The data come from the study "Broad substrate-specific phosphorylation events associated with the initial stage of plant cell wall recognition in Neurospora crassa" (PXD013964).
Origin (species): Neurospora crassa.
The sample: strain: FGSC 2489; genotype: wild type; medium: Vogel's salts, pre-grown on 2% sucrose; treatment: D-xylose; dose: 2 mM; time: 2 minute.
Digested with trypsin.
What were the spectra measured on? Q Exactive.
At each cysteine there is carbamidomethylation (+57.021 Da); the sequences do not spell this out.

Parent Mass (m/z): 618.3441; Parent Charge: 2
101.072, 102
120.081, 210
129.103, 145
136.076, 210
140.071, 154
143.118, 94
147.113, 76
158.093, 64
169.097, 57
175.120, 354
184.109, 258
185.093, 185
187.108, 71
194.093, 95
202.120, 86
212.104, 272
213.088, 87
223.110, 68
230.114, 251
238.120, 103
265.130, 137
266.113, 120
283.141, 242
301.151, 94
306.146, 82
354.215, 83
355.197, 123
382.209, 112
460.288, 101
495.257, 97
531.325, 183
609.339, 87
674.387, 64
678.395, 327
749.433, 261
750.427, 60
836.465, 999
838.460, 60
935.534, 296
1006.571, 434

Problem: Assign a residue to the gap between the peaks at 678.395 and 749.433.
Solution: For a gap of 71.038, the match is alanine (A), with residue mass 71.037.

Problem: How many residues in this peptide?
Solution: The peptide is 12 residues long.

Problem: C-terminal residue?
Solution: It is arginine (R).

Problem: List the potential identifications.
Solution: {"QTAVSAFATALR": "99%"}

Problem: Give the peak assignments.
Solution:
| m/z | ion |
|---|---|
| 175.12 | y1 |
| 460.29 | y4 |
| 531.33 | y5 |
| 678.40 | y6 |
| 749.43 | y7 |
| 836.47 | y8 |
| 935.53 | y9 |
| 1006.57 | y10 |
| 230.11 | b2 |
| 301.15 | b3 |
| 158.09 | y1-NH3 |
| 212.10 | b2-H2O |
| 213.09 | b2-NH3 |
| 283.14 | b3-H2O |
| 382.21 | b4-H2O |
| 101.07 | a1 |
| 202.12 | a2 |
| 609.34 | precursor-H2O++ |
| 169.10 | int(VS-H2O) |
| 187.11 | int(VS) |
| 306.15 | int(SAF) |
| 120.08 | immonium F |

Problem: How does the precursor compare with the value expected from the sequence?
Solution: theoretical_mz=618.3408; error=+5.4 ppm.

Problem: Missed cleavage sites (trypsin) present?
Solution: Count: 0.

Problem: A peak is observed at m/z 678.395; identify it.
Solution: mz=678.395; ion=y6; description=the last 6 residues (FATALR), charge 1+